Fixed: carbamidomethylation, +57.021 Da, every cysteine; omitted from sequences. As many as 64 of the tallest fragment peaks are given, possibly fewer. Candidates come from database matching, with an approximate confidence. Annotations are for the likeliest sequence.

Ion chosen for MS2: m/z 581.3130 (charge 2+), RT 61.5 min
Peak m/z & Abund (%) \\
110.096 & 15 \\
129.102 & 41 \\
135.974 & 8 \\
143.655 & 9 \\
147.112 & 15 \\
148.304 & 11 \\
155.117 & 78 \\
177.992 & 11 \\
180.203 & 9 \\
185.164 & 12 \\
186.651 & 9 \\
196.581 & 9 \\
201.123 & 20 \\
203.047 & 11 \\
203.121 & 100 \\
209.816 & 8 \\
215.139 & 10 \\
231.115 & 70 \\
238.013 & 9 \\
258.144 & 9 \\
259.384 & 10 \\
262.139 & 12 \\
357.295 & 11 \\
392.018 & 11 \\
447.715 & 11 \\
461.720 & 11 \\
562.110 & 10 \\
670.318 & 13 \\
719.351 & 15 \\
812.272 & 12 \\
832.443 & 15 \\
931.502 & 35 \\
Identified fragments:
- y(1) +K, 147.112
- y(2) +D, 262.139
- y(6), 719.351
- y(7) +L, 832.443
- y(8) +V, 931.502
- b(2) +VM, 231.115
- y(1)-18, 129.102
- a(2), 203.121
Peptide: VMVLQTDLDK (prob. 99%)
Modifications: none
Theoretical neutral mass: 1160.6111 Da
Precursor mass error: +0.3 ppm
Cleavages seen: 5 of 9
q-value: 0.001
Protein: Bm3485 (Bm3485, A0A0H5SAF4)
Protein positions: 316-325
Species: Brugia malayi
Observed mass: 1160.611 Da
Order not fixed by the main ion series: V1-M2, Q5-L8

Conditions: Derived from Brugia malayi. Sample details: material: whole worms; time: adult female; treatment: PNGase F deglycosylation in 18O water; extract: total tryptic peptides (no enrichment). Protease: trypsin. Peptides were fragmented with HCD and the spectra were recorded on Q Exactive.